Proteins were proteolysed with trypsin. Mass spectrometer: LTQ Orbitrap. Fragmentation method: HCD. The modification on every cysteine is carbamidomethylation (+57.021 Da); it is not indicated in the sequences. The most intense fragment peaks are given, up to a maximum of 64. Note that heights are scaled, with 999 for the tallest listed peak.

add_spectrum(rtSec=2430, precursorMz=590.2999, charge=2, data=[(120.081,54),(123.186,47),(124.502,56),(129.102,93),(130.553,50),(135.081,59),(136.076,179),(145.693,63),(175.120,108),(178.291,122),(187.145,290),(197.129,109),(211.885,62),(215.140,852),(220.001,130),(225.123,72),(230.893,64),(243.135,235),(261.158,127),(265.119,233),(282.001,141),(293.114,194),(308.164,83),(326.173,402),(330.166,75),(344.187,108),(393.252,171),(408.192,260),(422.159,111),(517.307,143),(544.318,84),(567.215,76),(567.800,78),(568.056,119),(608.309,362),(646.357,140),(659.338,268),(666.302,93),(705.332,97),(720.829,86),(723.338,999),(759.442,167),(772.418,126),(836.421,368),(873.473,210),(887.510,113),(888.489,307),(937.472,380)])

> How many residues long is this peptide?
It has 10 residues.

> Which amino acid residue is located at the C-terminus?
K (lysine).

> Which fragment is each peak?
y2 +NK at 261.158 | y3 +M[Oxidation] at 408.192 | y5 +SI at 608.309 | y6 +D at 723.338 | y7 +I at 836.421 | y8 +T at 937.472 | b2 +EL at 243.135 | b3 +T at 344.187 | b6 +IDS at 659.338 | b7 +I at 772.418 | y1-18 at 129.102 | y6-18 at 705.332 | y8-64 at 873.473 | b2-18 at 225.123 | b3-18 at 326.173 | a2 at 215.140 | internal-TID at 330.166

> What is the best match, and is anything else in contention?
* ELTIDSIM[Oxidation]NK - high

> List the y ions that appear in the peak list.
y2, y3, y5, y6, y7 and y8.

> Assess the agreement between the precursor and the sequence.
0.0 ppm, based on a calculated m/z of 590.2999.